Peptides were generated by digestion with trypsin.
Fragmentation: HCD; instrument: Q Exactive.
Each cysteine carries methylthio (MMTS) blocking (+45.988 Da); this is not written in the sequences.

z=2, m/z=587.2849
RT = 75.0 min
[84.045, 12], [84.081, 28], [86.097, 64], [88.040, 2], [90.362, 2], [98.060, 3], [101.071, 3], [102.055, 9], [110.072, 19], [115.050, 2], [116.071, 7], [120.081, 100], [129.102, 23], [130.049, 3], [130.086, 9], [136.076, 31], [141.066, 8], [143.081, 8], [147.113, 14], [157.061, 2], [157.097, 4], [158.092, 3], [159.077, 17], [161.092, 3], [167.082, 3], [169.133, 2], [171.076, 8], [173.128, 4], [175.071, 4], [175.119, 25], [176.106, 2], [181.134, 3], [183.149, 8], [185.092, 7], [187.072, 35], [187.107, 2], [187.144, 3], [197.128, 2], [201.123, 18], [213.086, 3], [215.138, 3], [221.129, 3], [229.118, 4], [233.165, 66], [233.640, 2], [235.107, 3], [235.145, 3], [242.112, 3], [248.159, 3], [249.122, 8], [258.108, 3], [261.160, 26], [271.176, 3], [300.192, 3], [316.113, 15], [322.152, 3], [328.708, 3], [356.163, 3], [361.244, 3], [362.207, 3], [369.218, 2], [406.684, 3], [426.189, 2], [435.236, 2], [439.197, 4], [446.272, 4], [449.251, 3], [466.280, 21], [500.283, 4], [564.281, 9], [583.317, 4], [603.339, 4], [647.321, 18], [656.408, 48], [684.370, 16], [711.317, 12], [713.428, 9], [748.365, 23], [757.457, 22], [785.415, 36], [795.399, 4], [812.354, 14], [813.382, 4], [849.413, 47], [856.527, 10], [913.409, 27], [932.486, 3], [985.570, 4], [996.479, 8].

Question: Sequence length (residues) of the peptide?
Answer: The peptide is 9 residues long.

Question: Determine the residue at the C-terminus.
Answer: Arginine [R].

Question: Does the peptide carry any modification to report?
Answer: Yes. Modification(s): oxidation on M5 and oxidation on M8.

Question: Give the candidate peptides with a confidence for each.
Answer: LFTTM[Oxidation]ELM[Oxidation]R
Match confidence: near certain
Alternative assignments: n/a

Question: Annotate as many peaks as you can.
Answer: 120.081 is imm F | 233.165 is a2 | 86.097 is imm L/I | 849.413 is y7-CH4SO | 913.409 is y7 | 261.160 is b2 | 175.119 is y1 | 748.365 is y6-CH4SO | 647.321 is y5-CH4SO | 812.354 is y6 | 84.045 is imm E-H2O | 711.317 is y5 | 564.281 is y4 | 102.055 is imm E | 996.479 is y8-CH4SO | 500.283 is y4-CH4SO | 322.152 is y2 | 362.207 is b3 | 356.163 is y5^2 | 406.684 is y6^2 | 158.092 is y1-NH3 | 435.236 is y3

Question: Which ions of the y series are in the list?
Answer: y1, y2, y3, y4, y5, y6 and y7.

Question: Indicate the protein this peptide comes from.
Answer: 26S proteasome non-ATPase regulatory subunit 12 (PSMD12, O00232), residues 308 to 316.

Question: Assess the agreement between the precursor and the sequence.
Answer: Using the theoretical m/z of 587.2858, one obtains an error of -1.5 ppm.

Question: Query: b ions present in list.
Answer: b2 and b3.